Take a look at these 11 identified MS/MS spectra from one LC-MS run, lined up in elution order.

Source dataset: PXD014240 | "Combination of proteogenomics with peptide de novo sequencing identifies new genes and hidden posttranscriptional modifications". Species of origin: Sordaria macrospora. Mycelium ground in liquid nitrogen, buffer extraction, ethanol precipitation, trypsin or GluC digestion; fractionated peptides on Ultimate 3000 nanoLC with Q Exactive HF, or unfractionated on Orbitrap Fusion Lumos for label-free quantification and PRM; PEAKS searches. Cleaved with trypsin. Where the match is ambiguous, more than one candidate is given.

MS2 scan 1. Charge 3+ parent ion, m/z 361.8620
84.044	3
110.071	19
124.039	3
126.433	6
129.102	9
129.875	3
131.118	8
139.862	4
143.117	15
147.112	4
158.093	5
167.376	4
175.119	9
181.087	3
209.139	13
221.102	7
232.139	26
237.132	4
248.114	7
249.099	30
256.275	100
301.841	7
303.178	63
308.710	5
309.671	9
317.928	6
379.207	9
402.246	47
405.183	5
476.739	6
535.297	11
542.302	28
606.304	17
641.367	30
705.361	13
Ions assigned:
m/z 84.04: Q-NH3 immonium
m/z 110.07: H immonium
m/z 158.09: y1-NH3
m/z 175.12: y1
m/z 209.14: internal HV-CO
m/z 232.14: y2
m/z 237.13: internal HV
m/z 303.18: y3
m/z 379.21: b3
m/z 402.25: y4
m/z 535.30: b5
m/z 542.30: y6-CH4SO
m/z 606.30: y6
m/z 641.37: y7-CH4SO
m/z 705.36: y7
Putative IDs:
  LQHVGM[Oxidation]VAGR | 99%
Theoretical neutral mass: 1082.5655 Da
Precursor error: -1.2 ppm
Bond coverage: 7 of 9
Protein match: Fatty acid synthase subunit beta (SMACR_00840, A0A8S8ZKQ6)
Measured neutral mass: 1082.564 Da

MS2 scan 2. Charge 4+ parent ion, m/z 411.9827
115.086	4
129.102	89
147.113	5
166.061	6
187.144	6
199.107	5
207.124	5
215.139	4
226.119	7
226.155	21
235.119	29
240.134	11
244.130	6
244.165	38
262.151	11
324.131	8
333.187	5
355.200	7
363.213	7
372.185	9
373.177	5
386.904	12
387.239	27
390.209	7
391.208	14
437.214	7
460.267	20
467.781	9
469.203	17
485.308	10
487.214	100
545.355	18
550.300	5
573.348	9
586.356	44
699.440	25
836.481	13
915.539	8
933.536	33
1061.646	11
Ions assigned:
m/z 129.10: y1-H2O
m/z 147.11: y1
m/z 187.14: internal IT-CO
m/z 207.12: internal PH-CO
m/z 215.14: internal IT
m/z 226.12: internal QP
m/z 226.16: y2-H2O
m/z 235.12: internal PH
m/z 244.13: internal KD
m/z 244.17: y2
m/z 355.20: y3-NH3
m/z 363.21: internal KPH
m/z 372.19: b4
m/z 386.90: y10+++
m/z 460.27: internal PKPH
m/z 469.20: b5-H2O
m/z 485.31: y4
m/z 487.21: b5
m/z 573.35: internal PKPHI
m/z 586.36: y5
m/z 699.44: y6
m/z 915.54: y8-H2O
m/z 1061.65: y9
Putative IDs:
  GGEKDPKPHITIQPK | 99%
Theoretical neutral mass: 1643.8995 Da
Precursor error: +1.3 ppm
Bond coverage: 8 of 14
Protein match: Uncharacterized protein (SMACR_04720, A0A8S8ZJJ2)
Measured neutral mass: 1643.902 Da

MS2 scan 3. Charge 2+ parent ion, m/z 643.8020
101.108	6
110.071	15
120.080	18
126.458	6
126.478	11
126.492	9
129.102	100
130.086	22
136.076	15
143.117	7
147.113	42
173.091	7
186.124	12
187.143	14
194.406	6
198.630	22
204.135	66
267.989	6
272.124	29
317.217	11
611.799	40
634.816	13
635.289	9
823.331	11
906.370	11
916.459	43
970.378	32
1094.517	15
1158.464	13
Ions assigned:
m/z 101.11: a1
m/z 120.08: F immonium
m/z 129.10: y1-H2O
m/z 130.09: y1-NH3
m/z 147.11: y1
m/z 186.12: y2-H2O
m/z 204.14: y2
m/z 317.22: y3
m/z 611.80: parent-CH4SO++
m/z 635.29: parent-NH3++
m/z 970.38: b8
Putative IDs:
  KTDM[Oxidation]DESFIGK | 90%
Theoretical neutral mass: 1285.5860 Da
Precursor error: +2.7 ppm
Bond coverage: 3 of 10
Protein match: Acetolactate synthase (SMACR_01814, A0A8S9A3I5)
Measured neutral mass: 1285.589 Da

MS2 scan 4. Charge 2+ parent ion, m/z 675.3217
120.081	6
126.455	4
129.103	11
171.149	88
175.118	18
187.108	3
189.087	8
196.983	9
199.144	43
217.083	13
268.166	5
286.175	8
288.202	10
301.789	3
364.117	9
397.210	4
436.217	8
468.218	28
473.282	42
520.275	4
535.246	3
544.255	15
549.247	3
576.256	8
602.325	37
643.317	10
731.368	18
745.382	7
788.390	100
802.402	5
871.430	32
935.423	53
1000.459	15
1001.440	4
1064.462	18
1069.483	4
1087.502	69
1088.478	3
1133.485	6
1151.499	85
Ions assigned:
m/z 171.15: a2
m/z 175.12: y1
m/z 187.11: internal VS
m/z 189.09: internal SE-CO
m/z 199.14: b2
m/z 217.08: internal SE
m/z 268.17: b3-H2O
m/z 286.18: b3
m/z 288.20: y2
m/z 364.12: internal SEM[Oxidation]
m/z 397.21: b4-H2O
m/z 436.22: y8-CH4SO++
m/z 468.22: y8++
m/z 473.28: y4
m/z 544.26: y10-CH4SO++
m/z 576.26: y10++
m/z 602.33: y5
m/z 731.37: y6
m/z 788.39: y7
m/z 871.43: y8-CH4SO
m/z 935.42: y8
m/z 1064.46: y9
m/z 1087.50: y10-CH4SO
m/z 1133.49: y10-H2O
m/z 1151.50: y10
Putative IDs:
  VVSEM[Oxidation]GEEGQIR | 99%
Theoretical neutral mass: 1348.6293 Da
Precursor error: -0.3 ppm
Bond coverage: 9 of 11
Protein match: thioredoxin-dependent peroxiredoxin (SMACR_05546, A0A8S8ZXN1)
Measured neutral mass: 1348.629 Da

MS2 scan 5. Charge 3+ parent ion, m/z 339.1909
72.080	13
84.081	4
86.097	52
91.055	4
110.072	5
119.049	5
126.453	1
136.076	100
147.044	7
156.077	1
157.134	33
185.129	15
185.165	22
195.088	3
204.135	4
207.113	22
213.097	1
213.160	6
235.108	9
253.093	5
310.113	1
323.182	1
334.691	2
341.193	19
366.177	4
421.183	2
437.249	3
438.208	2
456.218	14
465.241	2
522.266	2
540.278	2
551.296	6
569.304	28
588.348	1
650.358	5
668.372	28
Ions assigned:
m/z 72.08: V immonium
m/z 84.08: K-NH3 immonium
m/z 86.10: L/I immonium
m/z 110.07: H immonium
m/z 136.08: Y immonium
m/z 157.13: internal AI-CO
m/z 185.13: internal AI
m/z 185.17: internal IV-CO
m/z 195.09: internal HG
m/z 204.14: y2
m/z 207.11: a2
m/z 213.16: internal IV
m/z 235.11: b2
m/z 253.09: internal DH
m/z 310.11: internal DHG
m/z 323.18: y3-H2O
m/z 334.69: y6++
m/z 341.19: y3
m/z 366.18: internal IDH
m/z 438.21: y4-H2O
m/z 456.22: y4
m/z 551.30: y5-H2O
m/z 569.30: y5
m/z 650.36: y6-H2O
m/z 668.37: y6
Putative IDs:
  YAIVIDHGK | 99%
Theoretical neutral mass: 1014.5498 Da
Precursor error: +1.0 ppm
Bond coverage: 6 of 8
Protein match: Thioredoxin peroxidase (SMACR_02880, A0A8S8ZX63)
Measured neutral mass: 1014.551 Da

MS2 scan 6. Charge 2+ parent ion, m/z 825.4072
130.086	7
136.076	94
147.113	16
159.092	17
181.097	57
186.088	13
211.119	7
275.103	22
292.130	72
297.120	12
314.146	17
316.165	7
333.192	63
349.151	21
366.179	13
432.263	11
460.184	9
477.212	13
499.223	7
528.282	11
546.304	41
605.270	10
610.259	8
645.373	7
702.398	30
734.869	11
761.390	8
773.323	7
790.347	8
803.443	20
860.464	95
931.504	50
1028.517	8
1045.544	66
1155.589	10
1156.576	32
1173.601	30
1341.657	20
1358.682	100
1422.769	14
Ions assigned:
m/z 130.09: y1-NH3
m/z 136.08: Y immonium
m/z 147.11: y1
m/z 159.09: W immonium
m/z 186.09: internal QG
m/z 275.10: b2-NH3
m/z 292.13: b2
m/z 314.15: internal QGQ
m/z 316.17: y2-NH3
m/z 333.19: y2
m/z 349.15: b3
m/z 432.26: y3
m/z 460.18: b4-NH3
m/z 477.21: b4
m/z 546.30: y4
m/z 605.27: b5
m/z 645.37: y5
m/z 702.40: y6
m/z 734.87: y14-H2O++
m/z 773.32: b7-NH3
m/z 790.35: b7
m/z 803.44: y7
m/z 860.46: y8
m/z 931.50: y9
m/z 1028.52: y10-NH3
m/z 1045.54: y10
m/z 1155.59: y11-H2O
m/z 1156.58: y11-NH3
m/z 1173.60: y11
m/z 1341.66: y13-NH3
m/z 1358.68: y13
Putative IDs:
  YQGQQNAGTGVNVWK | 99%
Theoretical neutral mass: 1648.7958 Da
Precursor error: +2.5 ppm
Bond coverage: 13 of 14
Protein match: Carboxylic ester hydrolase (SMACR_04514, A0A8S8ZFE9)
Measured neutral mass: 1648.800 Da

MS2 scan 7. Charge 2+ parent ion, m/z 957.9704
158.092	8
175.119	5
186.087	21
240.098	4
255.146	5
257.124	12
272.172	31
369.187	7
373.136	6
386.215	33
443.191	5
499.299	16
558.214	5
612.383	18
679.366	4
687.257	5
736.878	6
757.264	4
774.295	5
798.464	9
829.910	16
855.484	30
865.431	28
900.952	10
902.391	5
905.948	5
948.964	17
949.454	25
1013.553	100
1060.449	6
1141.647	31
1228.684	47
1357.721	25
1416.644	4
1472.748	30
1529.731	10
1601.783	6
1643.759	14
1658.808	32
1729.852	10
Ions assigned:
m/z 158.09: a2
m/z 175.12: y1
m/z 186.09: b2
m/z 240.10: b3-NH3
m/z 255.15: y2-NH3
m/z 257.12: b3
m/z 272.17: y2
m/z 369.19: y3-NH3
m/z 373.14: internal AGED
m/z 386.22: y3
m/z 443.19: b5
m/z 499.30: y4
m/z 558.21: b6
m/z 612.38: y5
m/z 679.37: y12++
m/z 687.26: b7
m/z 736.88: y13++
m/z 757.26: b8-NH3
m/z 774.30: b8
m/z 798.46: y6
m/z 829.91: y15++
m/z 855.48: y7
m/z 865.43: y16++
m/z 900.95: y17++
m/z 902.39: b9
m/z 948.96: parent-H2O++
m/z 949.45: parent-NH3++
m/z 1013.55: y9
m/z 1060.45: b11
m/z 1141.65: y10
m/z 1228.68: y11
m/z 1357.72: y12
m/z 1416.64: b14
m/z 1472.75: y13
m/z 1529.73: b15
m/z 1601.78: y14
m/z 1643.76: b16
m/z 1658.81: y15
m/z 1729.85: y16
Putative IDs:
  NAAGEDESKGTGWLINPR | 99%
Theoretical neutral mass: 1913.9232 Da
Precursor error: +1.6 ppm
Bond coverage: 16 of 17
Protein match: methionine--tRNA ligase (SMACR_05195, A0A8S8ZUZ7)
Measured neutral mass: 1913.926 Da

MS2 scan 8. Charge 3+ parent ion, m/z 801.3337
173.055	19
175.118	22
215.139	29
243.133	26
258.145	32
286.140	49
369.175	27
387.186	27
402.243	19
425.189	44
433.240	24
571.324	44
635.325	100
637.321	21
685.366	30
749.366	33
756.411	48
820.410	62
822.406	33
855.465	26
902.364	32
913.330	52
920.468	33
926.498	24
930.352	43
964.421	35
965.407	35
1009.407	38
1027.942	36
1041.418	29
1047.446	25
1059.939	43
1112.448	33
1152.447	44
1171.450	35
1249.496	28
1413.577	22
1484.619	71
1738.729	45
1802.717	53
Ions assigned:
m/z 173.06: b2
m/z 258.15: a3
m/z 286.14: b3
m/z 369.18: b4-H2O
m/z 387.19: b4
m/z 433.24: y4
m/z 964.42: y9
m/z 1047.45: y10-CH4SO
Putative IDs:
  DGLTDVYNEFHM[Oxidation]GNC[Carbamidomethyl]AENTAK | 90%
Theoretical neutral mass: 2400.9951 Da
Precursor error: -6.6 ppm
Bond coverage: 5 of 20
Protein match: acetyl-CoA C-acetyltransferase (SMACR_04779, A0A8S9A127)
Measured neutral mass: 2400.979 Da

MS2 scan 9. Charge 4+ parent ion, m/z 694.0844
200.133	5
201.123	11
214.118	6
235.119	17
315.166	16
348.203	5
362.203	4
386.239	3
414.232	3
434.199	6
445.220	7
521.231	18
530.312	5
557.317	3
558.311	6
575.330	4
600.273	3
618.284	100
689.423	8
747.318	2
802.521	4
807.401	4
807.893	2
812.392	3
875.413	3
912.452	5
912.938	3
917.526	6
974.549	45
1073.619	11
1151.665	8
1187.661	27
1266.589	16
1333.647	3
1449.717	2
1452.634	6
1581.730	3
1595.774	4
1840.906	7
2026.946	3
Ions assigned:
m/z 235.12: internal PH
m/z 348.20: internal PHI
m/z 434.20: y4
m/z 445.22: b4-NH3
m/z 521.23: y5
m/z 557.32: b5-H2O
m/z 575.33: b5
m/z 600.27: y6-H2O
m/z 618.28: y6
m/z 747.32: y7
m/z 912.45: b16-NH3++
m/z 1333.65: b12-NH3
m/z 1595.77: b14-NH3
m/z 1840.91: b16
Putative IDs:
  QVPHIPGNWPSHVYIDWEPSSGDR | 90%
Theoretical neutral mass: 2772.3045 Da
Precursor error: +1.5 ppm
Bond coverage: 6 of 23
Protein match: U6 snRNA phosphodiesterase (USB1, A0A8S9A5Q8)
Measured neutral mass: 2772.308 Da

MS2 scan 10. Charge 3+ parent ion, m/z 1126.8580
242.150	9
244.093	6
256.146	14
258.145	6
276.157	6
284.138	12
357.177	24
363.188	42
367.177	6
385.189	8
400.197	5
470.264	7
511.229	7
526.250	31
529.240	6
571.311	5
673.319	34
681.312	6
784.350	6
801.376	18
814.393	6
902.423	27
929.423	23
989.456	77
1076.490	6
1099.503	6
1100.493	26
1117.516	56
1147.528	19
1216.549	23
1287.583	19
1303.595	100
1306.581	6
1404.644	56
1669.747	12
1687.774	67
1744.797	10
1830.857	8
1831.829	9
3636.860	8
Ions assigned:
m/z 242.15: b2
m/z 244.09: internal QD
m/z 256.15: internal PW-CO
m/z 258.15: y2-H2O
m/z 276.16: y2
m/z 284.14: internal PW
m/z 357.18: b3
m/z 363.19: y3
m/z 367.18: internal PWT-H2O
m/z 385.19: internal PWT
m/z 470.26: b4
m/z 526.25: y4
m/z 571.31: b5
m/z 673.32: y5
m/z 784.35: y6-NH3
m/z 801.38: y6
m/z 814.39: b7
m/z 902.42: y7
m/z 929.42: b8
m/z 989.46: y8
m/z 1076.49: b9
m/z 1099.50: y9-H2O
m/z 1100.49: y9-NH3
m/z 1117.52: y9
m/z 1147.53: b10
m/z 1216.55: b11-H2O
m/z 1287.58: b12-H2O
m/z 1303.60: y10
m/z 1404.64: y11
m/z 1687.77: y13
m/z 1744.80: y14
m/z 1831.83: y15
Putative IDs:
  LQDLTDQDFASAIESGPWTWQSTQFYSEK | 99%
Theoretical neutral mass: 3377.5364 Da
Precursor error: +4.7 ppm
Bond coverage: 21 of 28
Protein match: Serine peptidase (SMACR_09286, A0A8S8ZHI9)
Measured neutral mass: 3377.552 Da

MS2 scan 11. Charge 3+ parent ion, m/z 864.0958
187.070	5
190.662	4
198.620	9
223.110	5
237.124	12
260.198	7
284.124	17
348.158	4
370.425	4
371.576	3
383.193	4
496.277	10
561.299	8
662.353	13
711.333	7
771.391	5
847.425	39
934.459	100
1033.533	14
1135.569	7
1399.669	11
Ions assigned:
m/z 187.07: b2
m/z 260.20: y2
m/z 284.12: internal PGE
m/z 383.19: internal PGEV
m/z 496.28: internal PGEVI
m/z 561.30: y4
m/z 662.35: y5
m/z 847.43: y7
m/z 934.46: y8
m/z 1033.53: y9
Putative IDs:
  EGFPGEVISYITYTVSGQTWDIK | 90%
Theoretical neutral mass: 2589.2639 Da
Precursor error: +0.7 ppm
Bond coverage: 7 of 22
Protein match: Aldose 1-epimerase (SMACR_06243, A0A8S8ZRD0)
Measured neutral mass: 2589.266 Da